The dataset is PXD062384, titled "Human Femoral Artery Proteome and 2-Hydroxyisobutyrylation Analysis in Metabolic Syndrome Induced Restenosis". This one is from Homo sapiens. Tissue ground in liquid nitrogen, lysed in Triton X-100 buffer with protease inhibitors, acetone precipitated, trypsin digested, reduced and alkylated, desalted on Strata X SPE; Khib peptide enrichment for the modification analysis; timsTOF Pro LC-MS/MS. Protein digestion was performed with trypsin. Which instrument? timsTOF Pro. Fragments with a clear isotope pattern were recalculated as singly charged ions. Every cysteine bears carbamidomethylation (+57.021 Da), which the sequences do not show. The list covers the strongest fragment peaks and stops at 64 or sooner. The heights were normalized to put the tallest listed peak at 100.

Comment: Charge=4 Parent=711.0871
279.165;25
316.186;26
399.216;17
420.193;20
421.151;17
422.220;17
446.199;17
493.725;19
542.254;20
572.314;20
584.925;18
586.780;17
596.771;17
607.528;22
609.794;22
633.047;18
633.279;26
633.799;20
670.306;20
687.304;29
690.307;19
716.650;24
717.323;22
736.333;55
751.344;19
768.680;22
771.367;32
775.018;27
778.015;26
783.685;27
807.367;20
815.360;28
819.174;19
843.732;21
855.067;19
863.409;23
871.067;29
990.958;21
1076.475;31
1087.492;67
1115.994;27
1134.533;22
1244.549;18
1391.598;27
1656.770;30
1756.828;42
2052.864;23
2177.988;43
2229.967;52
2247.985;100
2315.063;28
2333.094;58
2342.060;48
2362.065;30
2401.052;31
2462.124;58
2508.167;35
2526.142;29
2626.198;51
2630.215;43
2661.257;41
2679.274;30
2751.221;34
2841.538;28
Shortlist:
* TLTPGGHAEHDGKPFCHKPCYATLF - 0.40
Precursor neutral mass: 2840.319 Da
Ion assignments: 316.19 [b3], 855.07 [b23(3+)], 863.41 [y14(2+)], 2177.99 [y18], 2315.06 [y19], 2462.12 [b22], 2508.17 [y22-H2O], 2526.14 [y22]